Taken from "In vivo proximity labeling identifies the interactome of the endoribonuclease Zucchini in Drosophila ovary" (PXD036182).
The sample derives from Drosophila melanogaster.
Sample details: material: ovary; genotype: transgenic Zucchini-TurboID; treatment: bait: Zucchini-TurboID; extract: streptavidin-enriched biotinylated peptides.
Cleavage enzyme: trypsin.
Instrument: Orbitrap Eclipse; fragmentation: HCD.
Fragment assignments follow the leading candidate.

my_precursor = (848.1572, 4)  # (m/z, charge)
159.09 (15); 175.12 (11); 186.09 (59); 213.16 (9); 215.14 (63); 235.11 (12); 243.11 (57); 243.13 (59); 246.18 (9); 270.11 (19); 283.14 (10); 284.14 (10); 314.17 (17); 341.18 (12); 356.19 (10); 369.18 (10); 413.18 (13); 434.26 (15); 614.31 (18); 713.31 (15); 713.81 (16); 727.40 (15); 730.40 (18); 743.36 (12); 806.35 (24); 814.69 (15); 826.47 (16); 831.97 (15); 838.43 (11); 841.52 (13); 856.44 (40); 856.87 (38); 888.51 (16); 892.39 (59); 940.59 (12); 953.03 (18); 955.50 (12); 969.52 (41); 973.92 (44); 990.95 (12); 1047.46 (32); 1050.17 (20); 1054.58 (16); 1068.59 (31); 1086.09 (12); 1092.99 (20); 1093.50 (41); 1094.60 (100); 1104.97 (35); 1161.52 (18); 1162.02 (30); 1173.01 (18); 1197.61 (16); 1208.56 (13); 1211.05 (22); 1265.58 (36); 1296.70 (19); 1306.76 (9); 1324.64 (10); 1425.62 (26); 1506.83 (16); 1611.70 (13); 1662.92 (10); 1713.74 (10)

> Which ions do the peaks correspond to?
246.18 [y2 +VK] | 434.26 [y4 +ST] | 1208.56 [y10] | 1265.58 [y11 +G] | 1425.62 [y12 +C[Carbamidomethyl]] | 713.31 [y12^2+] | 1611.70 [y13 +W] | 806.35 [y13^2+] | 856.87 [y14^2+ +T] | 892.39 [y15^2+ +A] | 973.92 [y16^2+ +Y] | 1047.46 [y17^2+ +F] | 1104.97 [y18^2+ +D] | 1161.52 [y19^2+ +L] | 1211.05 [y20^2+ +V] | 243.13 [b2 +IE] | 314.17 [b3 +A] | 743.36 [b7] | 856.44 [b8 +L] | 969.52 [b9 +I] | 1068.59 [b10 +V] | 1296.70 [b12 +LD] | 1093.50 [y9-H2O] | 838.43 [b8-H2O] | 215.14 [a2] | 213.16 [int(IV)] | 235.11 [int(YA)] | 159.09 [W immonium] | 713.81 [y12^2+ M+1] | 1162.02 [y19^2+ M+1]

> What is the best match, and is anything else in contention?
IEAADDKLIVLDFYATWC[Carbamidomethyl]GPC[Carbamidomethyl]KEMESTVK
Posterior probability: 0.99
Likely also present: NAGLPWELGVAETHQVLVLNNLR, charge 3, m/z 848.46; its peaks: 175.12 [y1] | 186.09 [b2] | 243.11 [b3] | 356.19 [b4] | 841.52 [y7] | 940.59 [y8] | 1306.76 [y11] | 1506.83 [y13] | 1662.92 [y15]